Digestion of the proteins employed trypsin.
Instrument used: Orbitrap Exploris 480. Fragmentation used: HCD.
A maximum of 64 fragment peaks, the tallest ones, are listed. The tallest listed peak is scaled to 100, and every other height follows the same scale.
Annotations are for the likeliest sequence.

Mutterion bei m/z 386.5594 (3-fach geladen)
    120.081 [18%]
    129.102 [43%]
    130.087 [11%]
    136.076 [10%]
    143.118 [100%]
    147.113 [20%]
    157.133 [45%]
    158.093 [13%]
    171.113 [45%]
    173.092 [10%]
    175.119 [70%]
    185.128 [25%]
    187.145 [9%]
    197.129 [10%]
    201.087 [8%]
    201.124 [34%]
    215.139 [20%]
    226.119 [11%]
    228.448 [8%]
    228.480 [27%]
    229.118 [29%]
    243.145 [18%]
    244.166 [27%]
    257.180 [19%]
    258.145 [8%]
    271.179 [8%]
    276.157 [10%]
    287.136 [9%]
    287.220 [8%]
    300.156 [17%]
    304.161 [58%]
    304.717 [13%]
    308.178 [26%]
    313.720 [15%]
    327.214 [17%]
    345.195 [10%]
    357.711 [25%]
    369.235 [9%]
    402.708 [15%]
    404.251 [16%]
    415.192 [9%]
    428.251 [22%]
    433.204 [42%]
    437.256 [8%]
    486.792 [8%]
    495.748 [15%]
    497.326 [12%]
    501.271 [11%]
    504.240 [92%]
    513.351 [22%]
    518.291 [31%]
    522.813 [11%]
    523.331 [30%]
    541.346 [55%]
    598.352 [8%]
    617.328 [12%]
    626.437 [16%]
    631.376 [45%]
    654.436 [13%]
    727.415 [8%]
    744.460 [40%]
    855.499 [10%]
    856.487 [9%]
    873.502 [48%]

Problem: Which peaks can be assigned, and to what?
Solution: 175.119 (y1+); 304.161 (y2+); 433.204 (y3+); 504.240 (y4+); 617.328 (y5+); 171.113 (b2+); 327.214 (b3+); 541.346 (b5+); 271.179 (b5++); 654.436 (b6+); 158.093 (y1-NH3+); 287.136 (y2-NH3+); 415.192 (y3-H2O+); 523.331 (b5-H2O+); 143.118 (a2+); 513.351 (a5+); 626.437 (a6+); 173.092 (internal AE-CO); 187.145 (internal LT-CO); 197.129 (internal LT-H2O); 201.087 (internal AE); 215.139 (internal LT)

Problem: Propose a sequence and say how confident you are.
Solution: GIRLTIAEER
Confidence: confident
Competing matches: -
Probably mixed in: LAVEILNKEK, charge 3, m/z 386.24; its peaks: 147.113 (y1+); 185.128 (b2+); 276.157 (y2+); 404.251 (y3+); 518.291 (y4+); 631.376 (y5+); 744.460 (y6+); 873.502 (y7+)